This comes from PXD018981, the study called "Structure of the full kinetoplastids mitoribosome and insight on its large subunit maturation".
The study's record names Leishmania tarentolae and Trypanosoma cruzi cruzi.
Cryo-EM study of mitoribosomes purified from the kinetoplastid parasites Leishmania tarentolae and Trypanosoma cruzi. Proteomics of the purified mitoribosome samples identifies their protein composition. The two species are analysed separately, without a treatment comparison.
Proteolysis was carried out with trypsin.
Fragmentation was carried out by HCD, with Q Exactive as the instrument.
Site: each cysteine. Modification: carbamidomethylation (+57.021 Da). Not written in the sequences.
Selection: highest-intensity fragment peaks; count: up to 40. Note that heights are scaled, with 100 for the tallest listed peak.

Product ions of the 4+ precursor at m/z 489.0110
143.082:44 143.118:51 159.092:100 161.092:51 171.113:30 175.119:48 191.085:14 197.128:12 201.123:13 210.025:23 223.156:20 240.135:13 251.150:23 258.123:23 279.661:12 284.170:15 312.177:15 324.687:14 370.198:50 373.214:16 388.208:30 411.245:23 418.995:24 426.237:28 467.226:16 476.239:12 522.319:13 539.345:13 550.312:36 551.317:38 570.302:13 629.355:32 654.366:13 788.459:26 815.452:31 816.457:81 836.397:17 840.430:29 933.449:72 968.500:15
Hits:
* HIHLGAWAVQDADKVHR 99%
Modifications: none
Calculated mass: 1952.0129 Da
Precursor mass error: +1.0 ppm
Intensity explained: 39%
Bonds covered: 11 of 16
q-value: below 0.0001
Source protein: Uncharacterized protein (LtaPh_3021500, A0A640KTF1)
Location: 259-275
Order not shown by the fragments: H1-I2, L4-G5, W7-V9, D11-A12
Identified fragments: 175.119 is y1 +R | 312.177 is y2 +H | 411.245 is y3 +V | 539.345 is y4 +K | 654.366 is y5 +D | 840.430 is y7 +DA | 968.500 is y8 +Q | 251.150 is b2 +HI | 388.208 is b3 +H | 279.661 is b5^2+ +LG | 629.355 is b6 +A | 522.319 is y4-17 | 476.239 is y8-17^2+ | 370.198 is b3-18 | 223.156 is a2 | 159.092 is immonium W